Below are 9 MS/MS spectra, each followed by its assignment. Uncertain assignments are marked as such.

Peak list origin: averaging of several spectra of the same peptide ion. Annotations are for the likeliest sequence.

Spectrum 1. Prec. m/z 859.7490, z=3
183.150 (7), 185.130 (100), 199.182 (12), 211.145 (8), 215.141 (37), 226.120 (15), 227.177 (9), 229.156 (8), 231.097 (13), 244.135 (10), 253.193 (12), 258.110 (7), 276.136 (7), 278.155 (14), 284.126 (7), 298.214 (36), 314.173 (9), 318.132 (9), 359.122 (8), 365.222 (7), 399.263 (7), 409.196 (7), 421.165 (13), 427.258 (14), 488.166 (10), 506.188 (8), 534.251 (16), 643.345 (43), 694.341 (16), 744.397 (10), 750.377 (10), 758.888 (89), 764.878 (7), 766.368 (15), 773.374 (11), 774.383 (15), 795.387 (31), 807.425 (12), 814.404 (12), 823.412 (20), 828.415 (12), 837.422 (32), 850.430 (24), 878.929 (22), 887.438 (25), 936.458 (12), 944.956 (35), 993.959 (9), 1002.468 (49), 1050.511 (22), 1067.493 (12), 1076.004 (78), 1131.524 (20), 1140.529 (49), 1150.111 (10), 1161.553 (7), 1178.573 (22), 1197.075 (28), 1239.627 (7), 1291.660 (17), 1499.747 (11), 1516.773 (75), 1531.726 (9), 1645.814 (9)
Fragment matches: 278.16 y2; 409.20 y3; 694.34 y5; 807.43 y6; 1050.51 y8; 1178.57 y9; 1291.66 y10; 1516.77 y12; 758.89 y12(2+); 1645.81 y13; 823.41 y13(2+); 887.44 y14(2+); 944.96 y15(2+); 1002.47 y16(2+); 1076.00 y17(2+); 1140.53 y18(2+); 1197.08 y19(2+); 185.13 b2; 298.21 b3; 427.26 b4; 1161.55 y9-NH3; 1499.75 y12-NH3; 750.38 y12-NH3(2+); 814.40 y13-H2O(2+); 878.93 y14-NH3(2+); 993.96 y16-NH3(2+); 1067.49 y17-NH3(2+); 1131.52 y18-H2O(2+); 399.26 a4; 199.18 int LL-CO; 226.12 int PQ; 227.18 int LL; 258.11 int QE; 359.12 int DDQ; 488.17 int DDQE; 506.19 int FDDQ
Hits: {"ALLEFDDQEPQLQNEIREMMK": "99%"}
PTMs: none
Chemical formula: C110H177N29O38S2
Explained intensity: 69%

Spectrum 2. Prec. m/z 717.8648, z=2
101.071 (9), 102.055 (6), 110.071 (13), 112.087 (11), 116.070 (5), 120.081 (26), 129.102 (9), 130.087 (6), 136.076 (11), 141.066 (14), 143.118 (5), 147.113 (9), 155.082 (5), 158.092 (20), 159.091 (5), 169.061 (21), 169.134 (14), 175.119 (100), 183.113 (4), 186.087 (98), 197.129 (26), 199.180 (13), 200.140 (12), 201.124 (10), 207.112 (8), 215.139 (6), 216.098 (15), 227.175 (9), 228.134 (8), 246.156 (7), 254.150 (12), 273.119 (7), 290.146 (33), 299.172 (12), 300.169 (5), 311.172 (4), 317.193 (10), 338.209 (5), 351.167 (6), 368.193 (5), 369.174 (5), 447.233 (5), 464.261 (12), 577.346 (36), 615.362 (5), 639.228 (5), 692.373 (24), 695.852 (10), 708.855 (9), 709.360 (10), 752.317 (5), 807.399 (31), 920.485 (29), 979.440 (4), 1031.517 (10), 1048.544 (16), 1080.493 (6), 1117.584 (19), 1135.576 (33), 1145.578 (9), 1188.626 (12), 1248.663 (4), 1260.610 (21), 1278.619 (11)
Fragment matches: 175.12 y1; 246.16 y2; 317.19 y3; 464.26 y4; 577.35 y5; 692.37 y6; 807.40 y7; 920.49 y8; 1048.54 y9; 1135.58 y10; 1248.66 y11; 1260.61 b12; 158.09 y1-NH3; 300.17 y3-NH3; 447.23 y4-NH3; 1031.52 y9-NH3; 169.06 b2-H2O; 369.17 b4-H2O; 708.86 precursor-H2O(2+); 183.11 int LS-H2O; 201.12 int LS; 216.10 int SQ; 290.15 int FAA; 101.07 Q immonium; 112.09 R-NH3 immonium; 120.08 F immonium; 709.36 precursor-H2O(2+)+i
Hits: {"AN(+0.98)LSQLDDLFAAR": "99%"}
PTMs: deamidation on N2
Chemical formula: C62H99N17O22
Explained intensity: 55%

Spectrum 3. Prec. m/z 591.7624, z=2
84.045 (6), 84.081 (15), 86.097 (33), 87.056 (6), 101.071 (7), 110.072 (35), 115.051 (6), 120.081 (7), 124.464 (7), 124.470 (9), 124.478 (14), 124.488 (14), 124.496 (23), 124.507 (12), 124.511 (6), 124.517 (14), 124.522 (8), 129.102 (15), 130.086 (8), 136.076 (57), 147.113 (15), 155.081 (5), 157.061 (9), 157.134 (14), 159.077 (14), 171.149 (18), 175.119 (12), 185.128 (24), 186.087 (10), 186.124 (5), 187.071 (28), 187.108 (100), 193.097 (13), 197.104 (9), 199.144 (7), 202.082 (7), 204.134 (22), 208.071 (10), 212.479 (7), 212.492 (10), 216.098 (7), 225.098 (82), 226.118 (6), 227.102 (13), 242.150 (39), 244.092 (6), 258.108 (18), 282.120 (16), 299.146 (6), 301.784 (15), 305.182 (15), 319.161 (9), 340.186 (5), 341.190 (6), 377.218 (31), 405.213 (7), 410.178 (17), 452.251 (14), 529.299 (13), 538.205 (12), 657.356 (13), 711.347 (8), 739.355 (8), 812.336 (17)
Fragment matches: 175.12 y1; 739.36 y6; 187.07 b2; 159.08 a2; 84.05 E-H2O immonium; 101.07 Q immonium; 136.08 Y immonium
Hits: {"ADEQGASWYR": "90%"}
PTMs: none
Chemical formula: C51H71N15O18
Explained intensity: 13%

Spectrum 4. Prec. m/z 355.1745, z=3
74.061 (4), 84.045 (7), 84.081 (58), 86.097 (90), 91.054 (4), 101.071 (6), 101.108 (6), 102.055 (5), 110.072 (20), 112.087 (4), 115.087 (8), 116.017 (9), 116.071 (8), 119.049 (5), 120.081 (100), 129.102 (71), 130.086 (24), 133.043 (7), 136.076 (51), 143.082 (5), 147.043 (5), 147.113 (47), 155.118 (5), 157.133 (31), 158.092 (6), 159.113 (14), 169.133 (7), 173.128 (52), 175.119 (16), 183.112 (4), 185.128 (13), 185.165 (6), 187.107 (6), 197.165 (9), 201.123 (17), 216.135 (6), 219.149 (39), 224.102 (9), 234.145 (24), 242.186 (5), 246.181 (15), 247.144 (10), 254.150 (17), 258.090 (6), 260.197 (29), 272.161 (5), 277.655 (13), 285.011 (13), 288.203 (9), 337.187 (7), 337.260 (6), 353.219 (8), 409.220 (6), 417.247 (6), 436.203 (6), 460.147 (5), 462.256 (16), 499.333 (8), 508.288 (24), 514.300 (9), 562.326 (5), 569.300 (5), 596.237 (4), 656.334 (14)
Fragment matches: 147.11 y1; 74.06 y1(2+); 234.15 y2; 436.20 y4; 596.24 y5; 185.13 b2; 272.16 b3; 129.10 y1-H2O; 130.09 y1-NH3; 216.14 y2-H2O; 254.15 b3-H2O; 353.22 b4-H2O; 157.13 a2; 460.15 int PC(+57.02)SD; 84.08 K-NH3 immonium; 86.10 L/I immonium; 101.11 K immonium; 133.04 C(cam) immonium
Hits: {"ALSVPC(+57.02)SDSK": "99%"}
PTMs: carbamidomethylation on C6
Chemical formula: C43H74N12O17S
Explained intensity: 40%

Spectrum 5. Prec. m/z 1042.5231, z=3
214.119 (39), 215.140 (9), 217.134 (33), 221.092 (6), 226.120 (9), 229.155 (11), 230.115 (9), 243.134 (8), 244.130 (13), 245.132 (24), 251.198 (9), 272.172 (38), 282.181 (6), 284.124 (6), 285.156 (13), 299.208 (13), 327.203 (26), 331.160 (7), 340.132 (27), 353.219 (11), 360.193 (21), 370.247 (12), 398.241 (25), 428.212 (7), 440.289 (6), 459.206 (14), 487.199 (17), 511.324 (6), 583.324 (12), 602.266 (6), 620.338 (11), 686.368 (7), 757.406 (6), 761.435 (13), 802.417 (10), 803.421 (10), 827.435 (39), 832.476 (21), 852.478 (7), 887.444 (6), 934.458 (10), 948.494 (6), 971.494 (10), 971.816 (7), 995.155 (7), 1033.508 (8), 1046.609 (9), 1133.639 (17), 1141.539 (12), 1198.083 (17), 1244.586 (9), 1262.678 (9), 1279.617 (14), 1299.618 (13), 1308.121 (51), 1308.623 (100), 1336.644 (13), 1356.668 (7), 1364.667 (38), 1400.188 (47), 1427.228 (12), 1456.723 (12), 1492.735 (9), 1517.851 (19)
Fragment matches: 802.42 y13(2+); 1033.51 y17(2+); 1141.54 y19(2+); 1198.08 y20(2+); 1279.62 y21(2+); 1308.12 y22(2+); 1364.67 y23(2+); 1400.19 y24(2+); 1456.72 y25(2+); 971.49 y25(3+); 995.16 y26(3+); 214.12 b3; 327.20 b4; 398.24 b5; 511.32 b6; 1299.62 y22-NH3(2+); 299.21 a4; 370.25 a5; 226.12 int VGS-H2O; 244.13 int VGS; 971.82 y25(3+)+i; 1308.62 y22(2+)+i
Hits: {"AAALALGYLSEAEFDRWVRPEQMVGSMK": "90%"}
PTMs: none
Chemical formula: C139H217N37O41S2
Explained intensity: 47%

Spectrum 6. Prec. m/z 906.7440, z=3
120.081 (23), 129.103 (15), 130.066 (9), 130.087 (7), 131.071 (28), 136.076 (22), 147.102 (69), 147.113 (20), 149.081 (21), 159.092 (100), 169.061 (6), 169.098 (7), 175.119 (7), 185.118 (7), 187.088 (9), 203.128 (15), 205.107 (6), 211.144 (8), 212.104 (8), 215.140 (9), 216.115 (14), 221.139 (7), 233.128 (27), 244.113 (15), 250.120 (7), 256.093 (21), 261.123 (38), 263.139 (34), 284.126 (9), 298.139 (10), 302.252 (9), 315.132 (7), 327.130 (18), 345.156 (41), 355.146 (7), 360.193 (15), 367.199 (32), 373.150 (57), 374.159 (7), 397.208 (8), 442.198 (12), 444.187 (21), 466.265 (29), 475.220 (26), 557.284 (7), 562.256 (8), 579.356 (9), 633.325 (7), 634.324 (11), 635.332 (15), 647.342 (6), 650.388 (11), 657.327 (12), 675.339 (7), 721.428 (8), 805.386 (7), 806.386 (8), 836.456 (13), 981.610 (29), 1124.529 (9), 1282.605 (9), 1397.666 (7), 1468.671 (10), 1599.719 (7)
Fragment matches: 147.11 y1; 367.20 y3; 466.27 y4; 579.36 y5; 650.39 y6; 721.43 y7; 836.46 y8; 1124.53 y10; 1282.61 y12; 1397.67 y13; 1468.67 y14; 1599.72 y15; 129.10 y1-H2O; 130.09 y1-NH3; 315.13 int QDA; 373.15 int WN(+0.98)A; 136.08 Y immonium; 159.09 W immonium; 374.16 int WN(+0.98)A+i
Hits: {"AGWN(+0.98)AYIDNLMADGTC(+57.02)QDAAIVGYK": "55%", "AGWNAYIDN(+0.98)LMADGTC(+57.02)QDAAIVGYK": "40%"}
Localization is not certain.

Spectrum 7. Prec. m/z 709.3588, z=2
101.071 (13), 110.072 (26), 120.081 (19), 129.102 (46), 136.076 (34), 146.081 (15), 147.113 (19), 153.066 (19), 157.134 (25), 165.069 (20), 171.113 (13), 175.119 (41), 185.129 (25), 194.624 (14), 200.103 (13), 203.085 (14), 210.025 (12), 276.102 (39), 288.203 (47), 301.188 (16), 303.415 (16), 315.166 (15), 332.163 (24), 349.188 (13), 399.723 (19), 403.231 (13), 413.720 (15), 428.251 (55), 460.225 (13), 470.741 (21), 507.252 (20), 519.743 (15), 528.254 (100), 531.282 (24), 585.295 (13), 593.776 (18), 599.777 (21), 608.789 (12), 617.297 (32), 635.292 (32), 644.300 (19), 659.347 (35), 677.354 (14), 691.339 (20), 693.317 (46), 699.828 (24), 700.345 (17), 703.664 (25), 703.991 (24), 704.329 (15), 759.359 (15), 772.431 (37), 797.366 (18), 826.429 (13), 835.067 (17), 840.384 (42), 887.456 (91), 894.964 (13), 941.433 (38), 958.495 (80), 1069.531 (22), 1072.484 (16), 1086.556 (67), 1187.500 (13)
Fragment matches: 175.12 y1; 288.20 y2; 403.23 y3; 531.28 y4; 659.35 y5; 772.43 y6; 958.50 y8; 1086.56 y9; 617.30 y10(2+); 185.13 b2; 332.16 b3; 460.23 b4; 470.74 y8-H2O(2+); 1069.53 y9-NH3; 585.30 y10-CH4SO(2+); 608.79 y10-NH3(2+); 157.13 a2; 677.35 precursor-CH4SO(2+); 700.35 precursor-H2O(2+); 200.10 int QA; 276.10 int M(+15.99)Q; 101.07 Q immonium
Hits: {"ALM(+15.99)QADLQQDLR": "99%"}
PTMs: oxidation on M3
Chemical formula: C58H100N18O21S
Explained intensity: 37%

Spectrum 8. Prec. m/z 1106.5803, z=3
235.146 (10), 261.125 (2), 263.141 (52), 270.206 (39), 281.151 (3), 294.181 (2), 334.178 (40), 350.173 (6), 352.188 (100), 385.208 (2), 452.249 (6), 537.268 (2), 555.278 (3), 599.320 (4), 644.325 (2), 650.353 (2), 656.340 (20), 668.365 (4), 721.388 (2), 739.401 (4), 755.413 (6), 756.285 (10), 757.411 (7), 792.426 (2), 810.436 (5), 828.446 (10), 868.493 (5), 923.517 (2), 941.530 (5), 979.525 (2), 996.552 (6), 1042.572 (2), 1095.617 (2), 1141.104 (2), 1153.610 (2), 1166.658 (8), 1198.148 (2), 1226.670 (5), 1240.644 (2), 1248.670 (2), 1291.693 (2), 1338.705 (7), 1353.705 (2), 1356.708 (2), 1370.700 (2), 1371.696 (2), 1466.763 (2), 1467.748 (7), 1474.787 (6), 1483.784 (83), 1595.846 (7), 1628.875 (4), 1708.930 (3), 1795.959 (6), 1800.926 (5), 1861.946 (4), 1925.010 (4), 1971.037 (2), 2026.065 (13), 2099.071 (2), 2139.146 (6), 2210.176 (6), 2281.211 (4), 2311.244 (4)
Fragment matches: 385.21 b4; 757.41 b8; 828.45 b9; 941.53 b10; 1042.57 b11; 1628.88 b16; 1800.93 b18; 1971.04 b20; 2099.07 b21; 2311.24 b23; 1474.79 b29(2+); 555.28 b6-H2O; 668.37 b7-H2O; 739.40 b8-H2O; 810.44 b9-H2O; 923.52 b10-H2O; 1153.61 b12-H2O; 1240.64 b13-H2O
Hits: {"AALESTLAAITESLKEGDAVQLVGFGTFKVN(+0.98)H": "90%"}
PTMs: deamidation on N31
Chemical formula: C148H237N37O49
Explained intensity: 12%

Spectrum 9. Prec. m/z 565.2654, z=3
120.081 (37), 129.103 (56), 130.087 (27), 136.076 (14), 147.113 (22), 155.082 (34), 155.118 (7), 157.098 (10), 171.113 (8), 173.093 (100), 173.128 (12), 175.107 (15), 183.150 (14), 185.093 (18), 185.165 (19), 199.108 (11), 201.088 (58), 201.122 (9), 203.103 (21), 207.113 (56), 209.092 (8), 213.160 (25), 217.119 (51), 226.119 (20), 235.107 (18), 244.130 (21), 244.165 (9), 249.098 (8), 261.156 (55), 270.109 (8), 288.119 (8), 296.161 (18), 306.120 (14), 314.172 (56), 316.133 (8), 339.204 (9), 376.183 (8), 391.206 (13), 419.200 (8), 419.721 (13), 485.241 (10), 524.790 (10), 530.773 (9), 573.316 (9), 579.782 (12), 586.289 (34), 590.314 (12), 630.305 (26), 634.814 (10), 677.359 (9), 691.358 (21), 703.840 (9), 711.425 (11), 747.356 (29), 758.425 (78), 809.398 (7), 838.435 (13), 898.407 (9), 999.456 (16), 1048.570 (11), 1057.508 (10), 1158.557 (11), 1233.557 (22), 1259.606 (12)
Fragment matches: 147.11 y1; 261.16 y2; 376.18 y3; 1057.51 y8; 1158.56 y9; 579.78 y9(2+); 1259.61 y10; 630.31 y10(2+); 703.84 y11(2+); 747.36 y12(2+); 201.09 b2; 288.12 b3; 129.10 y1-H2O; 130.09 y1-NH3; 244.13 y2-NH3; 270.11 b3-H2O; 173.09 a2; 120.08 F immonium; 136.08 Y immonium
Hits: {"AESFTTTNRYFDNK": "99%"}
PTMs: none
Chemical formula: C74H108N20O26
Explained intensity: 40%

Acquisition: The sample material stems from Escherichia coli. For these spectra the fragmentation method was HCD.